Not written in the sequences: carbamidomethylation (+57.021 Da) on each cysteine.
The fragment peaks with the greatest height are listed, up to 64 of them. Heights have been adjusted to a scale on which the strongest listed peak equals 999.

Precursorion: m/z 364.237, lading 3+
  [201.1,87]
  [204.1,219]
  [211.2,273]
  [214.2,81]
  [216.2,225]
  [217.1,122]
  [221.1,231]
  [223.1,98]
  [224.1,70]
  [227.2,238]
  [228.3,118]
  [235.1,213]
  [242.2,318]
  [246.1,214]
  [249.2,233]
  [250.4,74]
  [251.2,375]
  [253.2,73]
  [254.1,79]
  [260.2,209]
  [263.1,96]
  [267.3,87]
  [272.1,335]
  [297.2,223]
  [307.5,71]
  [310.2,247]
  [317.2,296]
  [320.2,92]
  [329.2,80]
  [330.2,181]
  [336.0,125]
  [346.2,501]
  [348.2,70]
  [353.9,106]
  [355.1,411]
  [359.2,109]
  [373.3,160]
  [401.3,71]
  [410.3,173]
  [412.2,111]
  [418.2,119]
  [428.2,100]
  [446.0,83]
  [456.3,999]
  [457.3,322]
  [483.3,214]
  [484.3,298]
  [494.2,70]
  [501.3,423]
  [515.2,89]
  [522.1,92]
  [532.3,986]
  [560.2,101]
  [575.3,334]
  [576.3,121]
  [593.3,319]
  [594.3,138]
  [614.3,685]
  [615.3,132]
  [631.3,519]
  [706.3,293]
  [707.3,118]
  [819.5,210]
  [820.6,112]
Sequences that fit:
1) ISALLHPLVK (almost certain)
Calculated mass: 1089.6910 Da | Matched intensity: 29% | Backbone bonds with an ion: 7 of 9 | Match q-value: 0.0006 | Organism: Bacillus subtilis | Neutral mass: 1089.689 Da
Assignments: 246.1 y(2), 359.2 y(3), 456.3 y(4), 593.3 y(5), 297.2 y(5)++, 706.3 y(6), 353.9 y(6)++, 819.5 y(7), 410.3 y(7)++, 446.0 y(8)++, 201.1 b(2), 272.1 b(3), 401.3 y(7)-H2O++, 254.1 b(3)-H2O, 457.3 y(4) 13C, 594.3 y(5) 13C, 707.3 y(6) 13C, 820.6 y(7) 13C

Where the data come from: The sample originates from Bacillus subtilis subsp. subtilis NCIB 3610 = ATCC 6051 = DSM 10. Recorded for this sample: strain: NCIB 3610; material: pellicle biofilm cells; time: 28 h. Protease used: trypsin. Fragmentation mode: HCD. Fragments were measured at unit resolution, so match them within 0.5 m/z.